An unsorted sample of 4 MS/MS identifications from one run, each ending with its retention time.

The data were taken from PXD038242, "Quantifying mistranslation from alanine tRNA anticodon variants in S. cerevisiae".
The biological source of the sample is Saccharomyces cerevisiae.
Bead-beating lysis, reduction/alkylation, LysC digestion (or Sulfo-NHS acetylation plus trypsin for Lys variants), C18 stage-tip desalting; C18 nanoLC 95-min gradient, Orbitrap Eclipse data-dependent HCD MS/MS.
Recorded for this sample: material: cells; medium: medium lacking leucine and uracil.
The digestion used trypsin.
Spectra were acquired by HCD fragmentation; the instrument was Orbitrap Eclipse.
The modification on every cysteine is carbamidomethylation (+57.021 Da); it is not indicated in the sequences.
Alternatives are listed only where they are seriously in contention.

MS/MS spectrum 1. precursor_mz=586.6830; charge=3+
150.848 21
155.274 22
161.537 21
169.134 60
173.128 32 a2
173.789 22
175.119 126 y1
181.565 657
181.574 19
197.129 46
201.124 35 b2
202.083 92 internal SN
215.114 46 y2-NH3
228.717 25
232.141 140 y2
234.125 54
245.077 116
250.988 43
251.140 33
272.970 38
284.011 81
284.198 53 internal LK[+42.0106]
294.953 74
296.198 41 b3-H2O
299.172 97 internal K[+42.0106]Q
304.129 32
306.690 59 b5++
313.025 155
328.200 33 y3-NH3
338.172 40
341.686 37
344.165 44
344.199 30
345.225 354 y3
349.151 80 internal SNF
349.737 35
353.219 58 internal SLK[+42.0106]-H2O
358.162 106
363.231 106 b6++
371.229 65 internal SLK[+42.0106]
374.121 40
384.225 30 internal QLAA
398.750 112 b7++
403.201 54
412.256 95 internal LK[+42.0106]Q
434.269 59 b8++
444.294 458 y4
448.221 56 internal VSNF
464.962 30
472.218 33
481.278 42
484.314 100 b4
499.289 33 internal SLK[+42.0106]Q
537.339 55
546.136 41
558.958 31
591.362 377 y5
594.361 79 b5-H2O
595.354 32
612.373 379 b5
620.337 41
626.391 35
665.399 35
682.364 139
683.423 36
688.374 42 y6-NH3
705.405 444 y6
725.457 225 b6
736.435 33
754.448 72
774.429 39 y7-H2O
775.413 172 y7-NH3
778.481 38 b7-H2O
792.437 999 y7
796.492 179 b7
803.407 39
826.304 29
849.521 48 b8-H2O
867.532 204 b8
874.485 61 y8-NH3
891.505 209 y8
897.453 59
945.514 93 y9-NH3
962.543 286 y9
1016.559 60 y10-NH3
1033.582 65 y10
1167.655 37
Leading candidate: LSLK[+42.0106]QLAAVSNFVIGR
Confidence: 0.98
RT: 97.6 min

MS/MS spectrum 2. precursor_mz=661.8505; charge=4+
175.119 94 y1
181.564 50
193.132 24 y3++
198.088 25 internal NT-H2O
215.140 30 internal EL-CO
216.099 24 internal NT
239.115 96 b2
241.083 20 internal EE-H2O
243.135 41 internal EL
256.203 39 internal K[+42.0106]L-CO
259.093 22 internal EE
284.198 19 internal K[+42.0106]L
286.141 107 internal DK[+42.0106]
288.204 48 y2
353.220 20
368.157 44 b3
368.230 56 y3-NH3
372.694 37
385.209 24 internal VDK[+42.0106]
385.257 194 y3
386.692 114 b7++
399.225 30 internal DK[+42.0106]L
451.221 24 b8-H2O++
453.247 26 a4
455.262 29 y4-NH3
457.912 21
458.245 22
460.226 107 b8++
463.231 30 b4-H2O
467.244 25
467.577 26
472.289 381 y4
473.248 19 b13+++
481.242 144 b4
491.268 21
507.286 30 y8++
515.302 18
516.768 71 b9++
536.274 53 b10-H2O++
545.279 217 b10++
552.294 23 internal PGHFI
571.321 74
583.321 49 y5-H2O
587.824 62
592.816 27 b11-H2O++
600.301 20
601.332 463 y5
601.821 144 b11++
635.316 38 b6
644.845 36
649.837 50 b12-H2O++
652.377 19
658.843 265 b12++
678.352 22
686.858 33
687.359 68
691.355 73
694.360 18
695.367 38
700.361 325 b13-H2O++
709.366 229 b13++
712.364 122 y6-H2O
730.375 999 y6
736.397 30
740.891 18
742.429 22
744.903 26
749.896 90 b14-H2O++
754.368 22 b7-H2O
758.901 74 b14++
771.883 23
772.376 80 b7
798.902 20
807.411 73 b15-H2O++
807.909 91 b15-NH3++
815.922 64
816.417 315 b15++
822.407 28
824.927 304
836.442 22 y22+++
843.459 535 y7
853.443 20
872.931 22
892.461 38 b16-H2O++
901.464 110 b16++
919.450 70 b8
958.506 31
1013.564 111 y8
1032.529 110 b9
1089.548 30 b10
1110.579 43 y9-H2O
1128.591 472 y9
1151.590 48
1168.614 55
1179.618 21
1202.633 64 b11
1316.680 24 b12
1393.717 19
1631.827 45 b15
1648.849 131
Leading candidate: HTELPGHFIGLNTVDK[+42.0106]LEESPLR
Confidence: 0.99
RT: 72.4 min

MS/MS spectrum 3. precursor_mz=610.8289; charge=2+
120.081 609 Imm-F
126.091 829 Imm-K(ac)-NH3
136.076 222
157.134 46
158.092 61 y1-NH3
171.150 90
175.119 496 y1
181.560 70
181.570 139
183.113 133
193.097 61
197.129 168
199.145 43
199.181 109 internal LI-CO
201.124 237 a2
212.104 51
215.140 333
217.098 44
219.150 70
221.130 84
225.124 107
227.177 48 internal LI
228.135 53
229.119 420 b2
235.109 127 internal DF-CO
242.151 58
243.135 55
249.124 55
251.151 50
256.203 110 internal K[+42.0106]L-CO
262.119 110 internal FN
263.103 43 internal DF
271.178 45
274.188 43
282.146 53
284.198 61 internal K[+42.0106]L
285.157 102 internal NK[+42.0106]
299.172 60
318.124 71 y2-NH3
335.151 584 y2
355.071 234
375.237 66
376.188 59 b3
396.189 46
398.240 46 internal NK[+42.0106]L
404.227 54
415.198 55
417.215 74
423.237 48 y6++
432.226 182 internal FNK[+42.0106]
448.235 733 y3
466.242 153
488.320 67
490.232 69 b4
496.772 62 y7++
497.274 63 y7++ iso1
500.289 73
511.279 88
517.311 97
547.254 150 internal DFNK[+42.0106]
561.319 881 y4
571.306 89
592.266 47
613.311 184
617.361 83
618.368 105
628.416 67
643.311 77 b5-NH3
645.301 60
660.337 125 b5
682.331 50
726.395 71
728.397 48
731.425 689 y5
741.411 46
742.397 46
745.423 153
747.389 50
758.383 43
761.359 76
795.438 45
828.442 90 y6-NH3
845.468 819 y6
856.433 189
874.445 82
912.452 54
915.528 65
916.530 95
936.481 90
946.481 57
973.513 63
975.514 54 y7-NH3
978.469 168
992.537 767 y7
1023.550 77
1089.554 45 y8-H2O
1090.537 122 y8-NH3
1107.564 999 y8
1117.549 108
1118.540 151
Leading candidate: IDFNK[+42.0106]LICR
Confidence: 0.99
RT: 65.2 min

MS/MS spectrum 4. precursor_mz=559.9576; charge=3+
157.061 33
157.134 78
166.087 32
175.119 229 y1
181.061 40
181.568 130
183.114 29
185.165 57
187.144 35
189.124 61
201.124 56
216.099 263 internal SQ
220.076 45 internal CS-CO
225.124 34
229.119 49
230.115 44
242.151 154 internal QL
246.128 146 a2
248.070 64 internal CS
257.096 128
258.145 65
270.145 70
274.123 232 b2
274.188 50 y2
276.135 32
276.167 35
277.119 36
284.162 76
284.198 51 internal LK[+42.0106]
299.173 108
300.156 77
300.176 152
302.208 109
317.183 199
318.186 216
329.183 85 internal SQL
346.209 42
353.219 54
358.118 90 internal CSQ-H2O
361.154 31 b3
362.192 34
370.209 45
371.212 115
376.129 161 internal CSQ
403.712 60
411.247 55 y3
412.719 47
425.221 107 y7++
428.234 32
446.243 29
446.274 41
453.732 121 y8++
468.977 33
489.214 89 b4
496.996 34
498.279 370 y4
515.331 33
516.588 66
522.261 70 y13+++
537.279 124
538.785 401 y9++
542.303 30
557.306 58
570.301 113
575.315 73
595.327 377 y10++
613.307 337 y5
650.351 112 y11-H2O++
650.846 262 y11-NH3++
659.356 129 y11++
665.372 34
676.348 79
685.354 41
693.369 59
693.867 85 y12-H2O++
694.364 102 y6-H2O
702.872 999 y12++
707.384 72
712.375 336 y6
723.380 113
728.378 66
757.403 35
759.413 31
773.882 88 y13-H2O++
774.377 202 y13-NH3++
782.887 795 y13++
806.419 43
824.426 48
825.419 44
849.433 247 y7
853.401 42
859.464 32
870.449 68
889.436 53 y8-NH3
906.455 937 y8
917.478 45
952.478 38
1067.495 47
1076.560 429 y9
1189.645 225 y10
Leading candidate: ICSQLK[+42.0106]GHVDSHVR
Confidence: 0.99
RT: 24.3 min